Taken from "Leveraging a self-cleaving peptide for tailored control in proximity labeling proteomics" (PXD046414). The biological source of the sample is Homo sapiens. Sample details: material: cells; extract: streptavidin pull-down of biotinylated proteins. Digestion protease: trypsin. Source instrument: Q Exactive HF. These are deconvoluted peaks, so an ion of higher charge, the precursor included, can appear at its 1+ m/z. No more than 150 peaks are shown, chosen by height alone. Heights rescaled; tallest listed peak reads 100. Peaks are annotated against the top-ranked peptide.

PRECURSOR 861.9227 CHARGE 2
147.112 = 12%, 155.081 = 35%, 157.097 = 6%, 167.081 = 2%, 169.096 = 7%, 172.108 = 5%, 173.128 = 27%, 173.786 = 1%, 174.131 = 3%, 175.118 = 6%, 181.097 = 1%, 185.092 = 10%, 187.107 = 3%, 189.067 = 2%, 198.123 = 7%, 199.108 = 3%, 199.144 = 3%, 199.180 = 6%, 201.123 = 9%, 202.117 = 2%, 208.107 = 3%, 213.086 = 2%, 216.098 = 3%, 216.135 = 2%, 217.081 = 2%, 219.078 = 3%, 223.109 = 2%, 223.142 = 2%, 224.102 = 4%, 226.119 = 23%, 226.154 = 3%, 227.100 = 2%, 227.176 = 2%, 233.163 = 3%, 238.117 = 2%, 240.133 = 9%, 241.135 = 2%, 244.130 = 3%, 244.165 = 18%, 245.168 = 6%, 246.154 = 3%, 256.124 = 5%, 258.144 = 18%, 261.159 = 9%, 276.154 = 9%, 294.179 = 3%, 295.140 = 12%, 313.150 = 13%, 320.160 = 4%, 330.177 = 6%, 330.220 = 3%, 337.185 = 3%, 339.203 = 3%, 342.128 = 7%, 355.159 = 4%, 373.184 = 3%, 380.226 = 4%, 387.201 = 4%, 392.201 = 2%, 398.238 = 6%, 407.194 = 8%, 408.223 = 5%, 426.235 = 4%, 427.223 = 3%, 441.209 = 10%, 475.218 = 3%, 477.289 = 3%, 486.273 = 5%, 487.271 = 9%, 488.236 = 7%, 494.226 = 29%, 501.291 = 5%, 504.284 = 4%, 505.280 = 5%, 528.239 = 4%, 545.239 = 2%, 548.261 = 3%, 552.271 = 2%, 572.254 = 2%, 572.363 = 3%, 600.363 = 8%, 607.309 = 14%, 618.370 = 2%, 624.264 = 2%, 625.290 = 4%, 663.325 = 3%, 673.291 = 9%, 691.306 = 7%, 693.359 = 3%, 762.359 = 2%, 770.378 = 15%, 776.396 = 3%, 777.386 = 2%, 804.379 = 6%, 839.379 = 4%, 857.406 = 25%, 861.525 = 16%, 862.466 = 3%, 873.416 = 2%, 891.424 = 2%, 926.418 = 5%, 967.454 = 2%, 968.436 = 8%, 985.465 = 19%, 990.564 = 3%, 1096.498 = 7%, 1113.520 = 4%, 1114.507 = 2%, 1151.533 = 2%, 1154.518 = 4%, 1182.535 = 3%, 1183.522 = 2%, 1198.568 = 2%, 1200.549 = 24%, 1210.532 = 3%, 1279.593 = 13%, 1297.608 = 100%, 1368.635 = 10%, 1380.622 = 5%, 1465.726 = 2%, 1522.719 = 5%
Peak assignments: 147.112 y1, 276.154 y2, 407.194 y3, 494.226 y4, 607.309 y5, 770.378 y6, 857.406 y7, 985.465 y8, 1113.520 y9, 1200.549 y10, 1297.608 y11, 1368.635 y12, 1522.719 y14, 201.123 b2, 258.144 b3, 426.235 b5, 967.454 y8-H2O, 968.436 y8-NH3, 1096.498 y9-NH3, 548.261 y9-H2O²⁺, 1182.535 y10-H2O, 1183.522 y10-NH3, 1279.593 y11-H2O, 240.133 b3-H2O, 337.185 b4-H2O, 408.223 b5-H2O, 505.280 b6-H2O, 173.128 a2, 398.238 a5, 155.081 int GP, 157.097 int PS-CO, 167.081 int PS-H2O, 169.096 int PA, 185.092 int PS, 216.098 int SQ, 219.078 int SM, 226.119 int GPA, 295.140 int PSQ-H2O, 313.150 int PSQ, 339.203 int IGPA, 441.209 int PSQQ, 528.239 int PSQQS, 691.306 int PSQQSY, 174.131 a2+i, 241.135 b3-H2O+i
Candidate: SIGPAPSQQSYLSMEK
Probability: 99%
Elemental formula: C74H119N19O26S | Explained intensity: 64% | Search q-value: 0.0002 | Taxon: Homo sapiens | Neutral mass: 1721.831 Da | Termini: one end was not made by the enzyme